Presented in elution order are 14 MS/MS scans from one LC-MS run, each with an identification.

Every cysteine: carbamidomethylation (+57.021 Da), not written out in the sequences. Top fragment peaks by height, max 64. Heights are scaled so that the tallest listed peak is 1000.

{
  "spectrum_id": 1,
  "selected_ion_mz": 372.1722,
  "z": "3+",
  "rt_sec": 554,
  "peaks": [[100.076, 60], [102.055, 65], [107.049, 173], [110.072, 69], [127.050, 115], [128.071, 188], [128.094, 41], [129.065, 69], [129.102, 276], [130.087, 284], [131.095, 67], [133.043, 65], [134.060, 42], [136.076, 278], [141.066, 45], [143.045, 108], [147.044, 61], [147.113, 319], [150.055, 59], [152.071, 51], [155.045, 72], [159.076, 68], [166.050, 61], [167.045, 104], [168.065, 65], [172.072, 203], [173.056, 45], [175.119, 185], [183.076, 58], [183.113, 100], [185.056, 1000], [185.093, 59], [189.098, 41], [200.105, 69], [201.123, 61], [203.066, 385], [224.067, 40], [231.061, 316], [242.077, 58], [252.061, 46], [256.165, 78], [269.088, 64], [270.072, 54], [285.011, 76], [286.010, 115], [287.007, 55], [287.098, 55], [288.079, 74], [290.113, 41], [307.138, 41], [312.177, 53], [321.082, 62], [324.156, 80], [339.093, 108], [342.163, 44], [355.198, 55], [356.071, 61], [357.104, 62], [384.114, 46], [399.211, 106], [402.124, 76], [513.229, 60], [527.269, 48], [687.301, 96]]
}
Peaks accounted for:
175.119  y1 +R
312.177  y2 +H
399.211  y3 +S
527.269  y4 +Q
687.301  y5 +C
200.105  b2 +AQ
513.229  y8-H2O^2
183.076  b2-NH3
102.055  imm E
110.072  imm H
133.043  imm C(cam)
Candidate: AQVECQSHR
Probability: 90%
PTMs: only the fixed ones | Precursor error: -3.4 ppm | Matched intensity: 12% | From protein: Proteasome subunit alpha type-7-1 (Prosalpha4, P22769) | Protein positions: 89-97

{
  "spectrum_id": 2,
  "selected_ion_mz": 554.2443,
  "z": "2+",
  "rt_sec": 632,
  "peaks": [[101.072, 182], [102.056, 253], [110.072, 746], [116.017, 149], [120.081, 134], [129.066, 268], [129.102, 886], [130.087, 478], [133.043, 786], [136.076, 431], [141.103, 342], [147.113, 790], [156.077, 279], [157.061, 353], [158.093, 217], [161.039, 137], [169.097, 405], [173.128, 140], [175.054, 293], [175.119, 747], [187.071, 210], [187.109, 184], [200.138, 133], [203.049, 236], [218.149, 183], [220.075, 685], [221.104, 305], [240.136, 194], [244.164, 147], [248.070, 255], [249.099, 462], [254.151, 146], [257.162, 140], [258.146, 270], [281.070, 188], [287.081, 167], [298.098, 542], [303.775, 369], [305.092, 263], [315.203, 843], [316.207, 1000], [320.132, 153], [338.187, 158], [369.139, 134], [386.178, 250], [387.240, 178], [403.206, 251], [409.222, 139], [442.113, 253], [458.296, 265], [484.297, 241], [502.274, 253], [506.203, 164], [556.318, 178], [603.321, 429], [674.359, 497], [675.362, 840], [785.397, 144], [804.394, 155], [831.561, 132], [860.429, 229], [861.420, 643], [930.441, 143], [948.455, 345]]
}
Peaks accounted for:
175.119  y1 +R
403.206  y3 +NN
502.274  y4 +V
603.321  y5 +T
674.359  y6 +A
860.429  y8 +GE
248.070  b2 +CS
305.092  b3 +G
158.093  y1-NH3
386.178  y3-NH3
785.397  y7-H2O
287.081  b3-H2O
133.043  a1
220.075  a2
102.056  imm E
Candidate: CSGEATVNNR
Probability: 99%
PTMs: only the fixed ones | Precursor error: -3.1 ppm | Matched intensity: 26% | From protein: LD43819p (Dmel\CG1416, Q9V9Q4) | Protein positions: 64-73

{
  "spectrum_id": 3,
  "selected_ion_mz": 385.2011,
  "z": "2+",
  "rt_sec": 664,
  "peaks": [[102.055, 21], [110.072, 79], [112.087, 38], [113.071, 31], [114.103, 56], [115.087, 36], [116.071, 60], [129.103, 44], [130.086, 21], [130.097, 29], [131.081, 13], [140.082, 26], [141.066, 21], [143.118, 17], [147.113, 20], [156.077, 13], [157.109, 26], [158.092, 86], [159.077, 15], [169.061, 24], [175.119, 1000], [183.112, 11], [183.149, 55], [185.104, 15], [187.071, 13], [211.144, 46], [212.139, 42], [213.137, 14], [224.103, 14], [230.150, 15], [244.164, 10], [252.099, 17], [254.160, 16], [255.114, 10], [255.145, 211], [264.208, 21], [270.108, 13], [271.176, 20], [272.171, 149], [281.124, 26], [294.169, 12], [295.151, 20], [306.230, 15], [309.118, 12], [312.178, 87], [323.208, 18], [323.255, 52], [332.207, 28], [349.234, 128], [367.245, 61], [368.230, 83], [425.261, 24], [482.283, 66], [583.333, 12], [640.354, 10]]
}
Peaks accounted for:
175.119  y1 +R
312.178  y2 +H
425.261  y3 +L
482.283  y4 +G
583.333  y5 +T
640.354  y6 +G
187.071  b2 +EG
157.109  y1-H2O
158.092  y1-NH3
294.169  y2-H2O
295.151  y2-NH3
169.061  b2-H2O
270.108  b3-H2O
102.055  a1
159.077  a2
110.072  imm H
112.087  imm R-NH3
Candidate: EGTGLHR
Probability: 99%
PTMs: none | Precursor error: -0.3 ppm | Matched intensity: 51% | From protein: LP12095p (Pebp1, Q9VD01) | Protein positions: 105-111

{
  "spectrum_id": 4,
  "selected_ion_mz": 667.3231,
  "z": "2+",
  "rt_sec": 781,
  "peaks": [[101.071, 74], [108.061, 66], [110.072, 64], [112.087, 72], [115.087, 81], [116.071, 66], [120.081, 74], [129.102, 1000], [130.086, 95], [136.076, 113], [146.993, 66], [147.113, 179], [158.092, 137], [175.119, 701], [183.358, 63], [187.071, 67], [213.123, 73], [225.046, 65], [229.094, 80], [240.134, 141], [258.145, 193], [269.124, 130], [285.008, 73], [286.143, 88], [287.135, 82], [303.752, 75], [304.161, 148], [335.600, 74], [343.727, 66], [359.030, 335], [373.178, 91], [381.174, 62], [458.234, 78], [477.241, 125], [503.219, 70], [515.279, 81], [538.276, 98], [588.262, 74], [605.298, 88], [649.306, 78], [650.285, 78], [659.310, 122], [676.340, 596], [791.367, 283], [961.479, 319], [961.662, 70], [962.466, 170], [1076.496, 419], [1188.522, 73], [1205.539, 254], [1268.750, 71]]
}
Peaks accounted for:
175.119  y1 +R
477.241  y4 +SSQ
605.298  y5 +Q
676.340  y6 +A
791.367  y7 +D
961.479  y9 +GL
1076.496  y10 +D
1205.539  y11 +E
258.145  b2 +KE
373.178  b3 +D
158.092  y1-NH3
659.310  y6-NH3
1188.522  y11-NH3
240.134  b2-H2O
187.071  internal DA
269.124  internal AQS-H2O
287.135  internal AQS
101.071  imm Q
112.087  imm R-NH3
Candidate: KEDGLDAQSSQR
Probability: 99%
PTMs: none | Precursor error: +3.5 ppm | Matched intensity: 51% | From protein: Intermembrane lipid transfer protein Vps13 (Vps13, A1Z713) | Protein positions: 2241-2252

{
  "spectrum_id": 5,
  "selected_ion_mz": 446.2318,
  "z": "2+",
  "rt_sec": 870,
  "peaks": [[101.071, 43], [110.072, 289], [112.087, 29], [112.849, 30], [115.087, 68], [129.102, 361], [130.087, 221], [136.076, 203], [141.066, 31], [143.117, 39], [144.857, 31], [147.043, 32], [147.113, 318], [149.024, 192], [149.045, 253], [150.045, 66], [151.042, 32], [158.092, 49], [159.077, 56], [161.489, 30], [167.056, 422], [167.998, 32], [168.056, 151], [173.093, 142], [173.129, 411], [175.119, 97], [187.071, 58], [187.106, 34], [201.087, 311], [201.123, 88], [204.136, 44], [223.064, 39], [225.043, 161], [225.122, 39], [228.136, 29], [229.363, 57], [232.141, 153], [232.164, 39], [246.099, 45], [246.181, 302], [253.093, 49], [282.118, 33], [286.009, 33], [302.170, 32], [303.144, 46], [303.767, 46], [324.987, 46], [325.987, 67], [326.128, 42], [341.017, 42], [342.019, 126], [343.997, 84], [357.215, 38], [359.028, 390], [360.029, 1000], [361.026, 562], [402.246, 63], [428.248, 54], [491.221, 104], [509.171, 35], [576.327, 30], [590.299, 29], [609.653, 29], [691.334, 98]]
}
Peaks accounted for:
175.119  y1 +R
232.141  y2 +G
491.221  y5 +GSD
590.299  y6 +V
691.334  y7 +T
201.123  b2 +TV
302.170  b3 +T
158.092  y1-NH3
173.129  a2
112.087  imm R-NH3
Candidate: TVTVGSDGR
Probability: 90%
PTMs: none | Precursor error: +3.7 ppm | Matched intensity: 13%

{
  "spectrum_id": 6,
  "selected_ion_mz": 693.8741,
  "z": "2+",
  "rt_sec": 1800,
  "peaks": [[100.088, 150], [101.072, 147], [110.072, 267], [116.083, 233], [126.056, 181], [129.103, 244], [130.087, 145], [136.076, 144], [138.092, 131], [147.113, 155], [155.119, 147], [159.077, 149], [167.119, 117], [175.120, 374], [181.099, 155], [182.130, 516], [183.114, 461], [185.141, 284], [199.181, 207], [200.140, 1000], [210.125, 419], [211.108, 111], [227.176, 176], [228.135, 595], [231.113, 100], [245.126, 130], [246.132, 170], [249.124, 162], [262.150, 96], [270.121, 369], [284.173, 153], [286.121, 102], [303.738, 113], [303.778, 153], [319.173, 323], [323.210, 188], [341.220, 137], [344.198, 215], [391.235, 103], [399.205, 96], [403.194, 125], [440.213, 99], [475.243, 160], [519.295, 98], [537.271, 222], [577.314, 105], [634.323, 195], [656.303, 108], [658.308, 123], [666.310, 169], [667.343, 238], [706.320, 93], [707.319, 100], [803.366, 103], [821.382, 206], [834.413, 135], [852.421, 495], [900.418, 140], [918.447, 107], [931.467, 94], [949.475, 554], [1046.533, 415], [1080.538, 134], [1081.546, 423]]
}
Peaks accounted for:
147.113  y1 +K
284.173  y2 +H
656.303  y5 +QDE
852.421  y7 +PV
949.475  y8 +P
475.243  y8^2
1046.533  y9 +P
228.135  b2 +QV
341.220  b3 +L
129.103  y1-H2O
130.087  y1-NH3
834.413  y7-H2O
931.467  y8-H2O
210.125  b2-H2O
211.108  b2-NH3
323.210  b3-H2O
101.072  a1
200.140  a2
391.235  internal PPPV
440.213  internal PVQD
519.295  internal PPPVQ
537.271  internal PPVQD
634.323  internal PPPVQD
666.310  internal PPVQDE
706.320  internal PVQDEH
110.072  imm H
Candidate: QVLPPPVQDEHK
Probability: 99%
PTMs: none | Precursor error: +2.4 ppm | Matched intensity: 47%

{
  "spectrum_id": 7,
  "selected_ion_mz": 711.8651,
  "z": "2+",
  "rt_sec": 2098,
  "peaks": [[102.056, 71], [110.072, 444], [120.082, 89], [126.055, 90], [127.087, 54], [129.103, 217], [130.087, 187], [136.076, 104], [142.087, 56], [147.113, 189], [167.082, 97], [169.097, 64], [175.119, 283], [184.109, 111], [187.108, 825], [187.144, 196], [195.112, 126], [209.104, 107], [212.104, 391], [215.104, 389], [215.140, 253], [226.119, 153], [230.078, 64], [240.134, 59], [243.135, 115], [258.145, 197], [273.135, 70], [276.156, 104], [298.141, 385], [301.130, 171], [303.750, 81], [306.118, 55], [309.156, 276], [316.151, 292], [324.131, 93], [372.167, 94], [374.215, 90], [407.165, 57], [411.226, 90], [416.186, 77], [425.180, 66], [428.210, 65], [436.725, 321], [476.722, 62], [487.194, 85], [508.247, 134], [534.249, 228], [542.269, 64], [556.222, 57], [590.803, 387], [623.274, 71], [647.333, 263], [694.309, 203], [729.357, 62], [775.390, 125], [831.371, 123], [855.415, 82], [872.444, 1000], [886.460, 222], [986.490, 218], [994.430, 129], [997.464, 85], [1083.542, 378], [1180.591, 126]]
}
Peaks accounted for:
175.119  y1 +R
374.215  y3 +AQ
534.249  y4 +C
647.333  y5 +L
775.390  y6 +Q
872.444  y7 +P
436.725  y7^2
986.490  y8 +N
1083.542  y9 +P
542.269  y9^2
1180.591  y10 +P
590.803  y10^2
243.135  b2 +LE
855.415  y7-NH3
428.210  y7-NH3^2
215.140  a2
309.156  internal PPN
102.056  imm E
Candidate: LEPPNPQLCAQR
Probability: 99%
PTMs: only the fixed ones | Precursor error: +5.0 ppm | Matched intensity: 38% | From protein: LD12305p (Dmel\CG4115, Q9VGA3) | Protein positions: 27-38
Looks chimeric with: DVTIYHADTMEK (2+, m/z 711.83): y1 147.113, b2 215.104, y2 276.156, b3 316.151, y4 508.247, y5 623.274, y6 694.309, b6 729.357, y7 831.371, y8 994.430

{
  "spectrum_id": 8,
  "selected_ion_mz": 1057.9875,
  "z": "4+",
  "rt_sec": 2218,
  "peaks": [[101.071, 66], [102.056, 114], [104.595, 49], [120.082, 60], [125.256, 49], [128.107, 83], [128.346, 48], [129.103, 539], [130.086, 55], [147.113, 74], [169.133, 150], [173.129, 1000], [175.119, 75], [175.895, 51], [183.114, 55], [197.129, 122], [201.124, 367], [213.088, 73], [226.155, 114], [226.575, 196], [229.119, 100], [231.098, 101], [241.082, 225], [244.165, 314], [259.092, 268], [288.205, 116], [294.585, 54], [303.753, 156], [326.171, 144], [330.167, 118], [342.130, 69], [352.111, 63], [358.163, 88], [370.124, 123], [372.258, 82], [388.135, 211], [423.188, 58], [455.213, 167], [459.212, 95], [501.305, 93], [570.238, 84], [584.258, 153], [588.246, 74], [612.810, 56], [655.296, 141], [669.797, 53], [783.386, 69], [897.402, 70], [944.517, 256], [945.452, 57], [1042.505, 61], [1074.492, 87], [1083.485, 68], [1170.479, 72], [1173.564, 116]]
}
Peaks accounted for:
147.113  y1 +K
244.165  y2 +P
372.258  y3 +K
501.305  y4 +E
945.452  y8
1074.492  y9 +E
1173.564  y10 +V
201.124  b2 +TV
330.167  b3 +E
459.212  b4 +E
588.246  b5 +E
129.103  y1-H2O
130.086  y1-NH3
226.155  y2-H2O
183.114  b2-H2O
570.238  b5-H2O
173.129  a2
326.171  internal EVP
358.163  internal VEE
370.124  internal EEE-H2O
388.135  internal EEE
455.213  internal EEVP
584.258  internal PVEEE
655.296  internal PVEEEA
102.056  imm E
Candidate: TVEEEVPVEEEAKPEKSEDDVEDEDAKVEEAEDEKPK
Probability: 90%
PTMs: none | Precursor error: +3.1 ppm | Matched intensity: 60% | From protein: Heat shock protein 83 (Gp93, Q9VAY2) | Protein positions: 286-322

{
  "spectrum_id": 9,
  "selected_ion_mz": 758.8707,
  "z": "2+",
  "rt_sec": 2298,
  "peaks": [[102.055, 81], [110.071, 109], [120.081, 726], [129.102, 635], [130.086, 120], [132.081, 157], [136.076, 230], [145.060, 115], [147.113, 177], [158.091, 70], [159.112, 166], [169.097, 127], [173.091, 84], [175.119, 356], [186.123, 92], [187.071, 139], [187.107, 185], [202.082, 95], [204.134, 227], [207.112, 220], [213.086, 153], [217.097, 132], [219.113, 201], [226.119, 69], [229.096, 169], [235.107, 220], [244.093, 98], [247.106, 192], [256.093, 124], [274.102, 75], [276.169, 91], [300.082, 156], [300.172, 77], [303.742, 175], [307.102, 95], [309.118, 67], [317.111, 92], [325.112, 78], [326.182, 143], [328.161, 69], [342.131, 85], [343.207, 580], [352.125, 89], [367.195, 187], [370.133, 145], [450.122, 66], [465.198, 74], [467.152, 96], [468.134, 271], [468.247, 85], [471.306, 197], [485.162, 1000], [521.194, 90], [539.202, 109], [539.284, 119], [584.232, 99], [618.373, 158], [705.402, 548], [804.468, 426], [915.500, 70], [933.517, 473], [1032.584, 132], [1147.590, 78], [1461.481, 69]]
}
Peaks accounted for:
175.119  y1 +R
343.207  y3 +PA
471.306  y4 +K
618.373  y5 +F
705.402  y6 +S
804.468  y7 +V
933.517  y8 +E
1032.584  y9 +V
256.093  b3 +(-17.03)-QGS
370.133  b4 +N
485.162  b5 +D
584.232  b6 +V
158.091  y1-NH3
326.182  y3-NH3
915.500  y8-H2O
352.125  b4-H2O
467.152  b5-H2O
468.134  b5-NH3
145.060  internal GS
159.112  internal VS-CO
169.097  internal PA
187.107  internal VS
202.082  internal SN
207.112  internal SF-CO
217.097  internal SF-H2O
235.107  internal SF
276.169  internal FK
317.111  internal SND
102.055  imm E
120.081  imm F
Candidate: (-17.03)-QGSNDVEVSFKPAR
Probability: 99%
PTMs: cyclisation to pyroglutamate on the N-terminus | Precursor error: -3.2 ppm | Matched intensity: 61%

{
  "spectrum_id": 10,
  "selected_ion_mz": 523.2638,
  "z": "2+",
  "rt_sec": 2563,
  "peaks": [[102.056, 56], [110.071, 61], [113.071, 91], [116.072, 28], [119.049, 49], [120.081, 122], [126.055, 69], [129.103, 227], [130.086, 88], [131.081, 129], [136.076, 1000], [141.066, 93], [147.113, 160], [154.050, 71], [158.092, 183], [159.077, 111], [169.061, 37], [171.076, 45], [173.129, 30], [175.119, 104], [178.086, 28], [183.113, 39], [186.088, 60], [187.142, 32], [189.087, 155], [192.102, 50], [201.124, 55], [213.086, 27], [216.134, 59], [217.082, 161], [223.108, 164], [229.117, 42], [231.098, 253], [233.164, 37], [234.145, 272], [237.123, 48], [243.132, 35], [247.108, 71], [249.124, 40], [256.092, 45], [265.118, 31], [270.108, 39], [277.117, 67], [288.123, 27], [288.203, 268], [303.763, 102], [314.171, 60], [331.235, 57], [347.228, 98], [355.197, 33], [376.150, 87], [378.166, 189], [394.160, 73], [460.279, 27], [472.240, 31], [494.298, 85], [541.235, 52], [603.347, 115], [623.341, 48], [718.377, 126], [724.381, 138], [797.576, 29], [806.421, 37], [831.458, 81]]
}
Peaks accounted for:
147.113  y1 +K
234.145  y2 +S
347.228  y3 +I
494.298  y4 +F
623.341  y5 +E
724.381  y6 +T
159.077  b2 +AS
129.103  y1-H2O
130.086  y1-NH3
216.134  y2-H2O
141.066  b2-H2O
131.081  a2
376.150  internal YTE-H2O
378.166  internal TEF
394.160  internal YTE
102.056  imm E
120.081  imm F
136.076  imm Y
Candidate: ASYTEFISK
Probability: 99%
PTMs: none | Precursor error: +0.3 ppm | Matched intensity: 48% | From protein: AT14585p (mil, Q9VAZ1) | Protein positions: 104-112

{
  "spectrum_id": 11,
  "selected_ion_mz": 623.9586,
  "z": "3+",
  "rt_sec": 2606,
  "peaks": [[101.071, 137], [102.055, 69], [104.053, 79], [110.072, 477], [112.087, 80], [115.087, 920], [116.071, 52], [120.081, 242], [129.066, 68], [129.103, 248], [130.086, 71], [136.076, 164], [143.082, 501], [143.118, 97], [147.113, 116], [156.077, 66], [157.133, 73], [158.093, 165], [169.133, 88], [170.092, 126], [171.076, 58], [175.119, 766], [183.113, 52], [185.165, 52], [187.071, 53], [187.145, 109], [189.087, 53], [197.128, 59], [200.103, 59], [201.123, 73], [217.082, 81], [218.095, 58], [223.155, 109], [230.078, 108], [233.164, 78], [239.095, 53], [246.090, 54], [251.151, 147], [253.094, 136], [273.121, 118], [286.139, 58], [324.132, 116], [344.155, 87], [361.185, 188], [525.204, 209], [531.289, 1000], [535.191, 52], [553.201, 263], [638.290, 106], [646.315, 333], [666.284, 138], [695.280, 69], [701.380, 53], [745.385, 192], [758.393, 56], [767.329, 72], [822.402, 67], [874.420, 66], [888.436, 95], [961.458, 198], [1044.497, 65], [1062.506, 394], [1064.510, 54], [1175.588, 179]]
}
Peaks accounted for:
175.119  y1 +R
361.185  y3 +AD
531.289  y5 +GL
646.315  y6 +D
745.385  y7 +V
874.420  y8 +E
961.458  y9 +S
1062.506  y10 +T
1175.588  y11 +L
143.082  b2 +AA
200.103  b3 +G
695.280  b8
158.093  y1-NH3
273.121  y2-NH3
344.155  y3-NH3
1044.497  y10-H2O
115.087  a2
101.071  internal AG-CO
129.066  internal AG
171.076  internal TS-H2O
187.071  internal DA
189.087  internal TS
217.082  internal SE
223.155  internal HL-CO
230.078  internal GGD
251.151  internal HL
253.094  internal DH
286.139  internal DGL
324.132  internal ADH
102.055  imm E
110.072  imm H
112.087  imm R-NH3
Candidate: AAGGDADHLTSEVDGLADR
Probability: 99%
PTMs: none | Precursor error: +2.1 ppm | Matched intensity: 69% | From protein: Short stop, isoform H (shot, A1Z9J3) | Protein positions: 6294-6312

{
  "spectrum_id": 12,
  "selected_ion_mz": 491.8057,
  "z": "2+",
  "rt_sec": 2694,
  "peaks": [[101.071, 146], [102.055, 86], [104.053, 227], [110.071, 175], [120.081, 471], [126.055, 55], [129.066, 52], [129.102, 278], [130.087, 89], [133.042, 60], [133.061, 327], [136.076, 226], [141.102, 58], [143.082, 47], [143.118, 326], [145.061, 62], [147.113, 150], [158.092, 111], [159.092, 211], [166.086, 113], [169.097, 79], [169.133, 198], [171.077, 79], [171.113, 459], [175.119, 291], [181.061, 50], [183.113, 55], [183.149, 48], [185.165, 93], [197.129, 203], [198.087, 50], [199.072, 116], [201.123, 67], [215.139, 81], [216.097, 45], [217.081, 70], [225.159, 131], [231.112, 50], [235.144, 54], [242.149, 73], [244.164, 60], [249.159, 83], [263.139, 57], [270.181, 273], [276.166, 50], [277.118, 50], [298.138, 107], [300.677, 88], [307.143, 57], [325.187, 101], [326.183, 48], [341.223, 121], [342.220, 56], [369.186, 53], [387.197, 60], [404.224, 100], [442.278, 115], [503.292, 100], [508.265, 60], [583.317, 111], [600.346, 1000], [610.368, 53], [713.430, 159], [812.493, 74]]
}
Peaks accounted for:
175.119  y1 +R
276.166  y2 +T
404.224  y3 +Q
503.292  y4 +V
600.346  y5 +P
300.677  y5^2
713.430  y6 +I
812.493  y7 +V
171.113  b2 +GL
270.181  b3 +V
158.092  y1-NH3
387.197  y3-NH3
583.317  y5-NH3
143.118  a2
325.187  internal PVQ
101.071  imm Q
Candidate: GLVIPVQTR
Probability: 99%
PTMs: none | Precursor error: -0.3 ppm | Matched intensity: 40%

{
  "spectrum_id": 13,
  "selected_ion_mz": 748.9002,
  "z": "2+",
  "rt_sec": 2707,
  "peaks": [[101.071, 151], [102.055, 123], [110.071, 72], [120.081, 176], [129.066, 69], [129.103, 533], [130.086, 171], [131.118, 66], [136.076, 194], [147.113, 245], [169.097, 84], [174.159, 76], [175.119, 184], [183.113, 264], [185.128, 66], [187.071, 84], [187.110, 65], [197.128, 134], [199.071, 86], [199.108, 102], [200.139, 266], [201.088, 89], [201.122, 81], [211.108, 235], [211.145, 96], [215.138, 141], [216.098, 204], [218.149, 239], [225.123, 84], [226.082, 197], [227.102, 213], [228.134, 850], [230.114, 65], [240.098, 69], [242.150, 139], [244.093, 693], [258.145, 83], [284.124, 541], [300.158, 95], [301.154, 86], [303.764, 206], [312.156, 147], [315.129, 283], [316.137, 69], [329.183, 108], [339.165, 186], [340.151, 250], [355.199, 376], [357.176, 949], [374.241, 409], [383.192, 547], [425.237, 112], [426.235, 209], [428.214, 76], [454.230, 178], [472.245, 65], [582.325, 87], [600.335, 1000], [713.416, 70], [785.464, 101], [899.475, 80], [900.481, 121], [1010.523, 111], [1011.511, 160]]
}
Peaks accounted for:
147.113  y1 +K
218.149  y2 +A
374.241  y4 +GV
600.335  y6 +PE
713.416  y7 +L
899.475  y9 +DA
228.134  b2 +IN
357.176  b3 +E
129.103  y1-H2O
130.086  y1-NH3
201.122  y2-NH3
582.325  y6-H2O
1010.523  y10-NH3
211.108  b2-NH3
339.165  b3-H2O
340.151  b3-NH3
200.139  a2
329.183  a3
185.128  internal AL
187.071  internal DA
199.108  internal PE-CO
211.145  internal LP
216.098  internal NE-CO
226.082  internal NE-H2O
227.102  internal PE
242.150  internal IQ
244.093  internal NE
284.124  internal PEG
315.129  internal QDA
383.192  internal PEGV
428.214  internal IQDA
454.230  internal PEGVA
101.071  imm Q
102.055  imm E
Candidate: INEIQDALPEGVAK
Probability: 99%
PTMs: none | Precursor error: -1.6 ppm | Matched intensity: 72% | From protein: Muscle-specific protein 300 kDa (Msp300, M9MRD1) | Protein positions: 4326-4339

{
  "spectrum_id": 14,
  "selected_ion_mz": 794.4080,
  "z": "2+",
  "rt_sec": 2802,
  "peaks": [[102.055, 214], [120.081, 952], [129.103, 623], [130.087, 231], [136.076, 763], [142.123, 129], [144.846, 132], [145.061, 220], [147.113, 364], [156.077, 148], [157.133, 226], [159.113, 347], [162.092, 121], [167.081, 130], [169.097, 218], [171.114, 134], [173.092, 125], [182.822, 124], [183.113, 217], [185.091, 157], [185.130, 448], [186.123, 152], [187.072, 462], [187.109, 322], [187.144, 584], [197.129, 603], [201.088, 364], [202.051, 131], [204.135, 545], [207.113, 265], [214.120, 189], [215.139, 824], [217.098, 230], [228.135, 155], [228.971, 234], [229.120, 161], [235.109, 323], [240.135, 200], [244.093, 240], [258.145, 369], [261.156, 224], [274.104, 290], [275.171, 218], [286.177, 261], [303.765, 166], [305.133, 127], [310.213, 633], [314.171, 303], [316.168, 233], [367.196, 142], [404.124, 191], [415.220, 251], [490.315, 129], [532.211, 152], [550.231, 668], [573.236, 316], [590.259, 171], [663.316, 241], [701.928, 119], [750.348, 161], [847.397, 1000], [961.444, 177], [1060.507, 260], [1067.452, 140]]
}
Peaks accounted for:
147.113  y1 +K
275.171  y2 +Q
550.231  y4 +CD
663.316  y5 +L
750.348  y6 +S
847.397  y7 +P
961.444  y8 +N
1060.507  y9 +V
215.139  b2 +IT
129.103  y1-H2O
130.087  y1-NH3
258.145  y2-NH3
197.129  b2-H2O
310.213  b3-H2O
187.144  a2
286.177  internal TLA
314.171  internal LAE
404.124  internal CDQ
415.220  internal TLAE
573.236  internal PSLCD
102.055  imm E
Candidate: ITLAEVNPSLCDQK
Probability: 99%
PTMs: only the fixed ones | Precursor error: +2.5 ppm | Matched intensity: 45%

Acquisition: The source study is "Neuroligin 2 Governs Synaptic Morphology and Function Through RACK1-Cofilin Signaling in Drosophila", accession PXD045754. Source organism: Drosophila melanogaster. The study asks how Drosophila Neuroligin 2 (DNlg2) controls F-actin assembly at the neuromuscular junction. Mass spectrometry was used to find DNlg2-interacting proteins. One experiment used GFP-Trap pull-down of EGFP-tagged DNlg2 against a GFP-only control. The other used GST pull-downs of the extracellular and intracellular DNlg2 fragments incubated with adult fly head lysate. Sample conditions: extract: affinity pull-down. Proteolysis: trypsin. MS/MS on Q Exactive, fragmentation by HCD.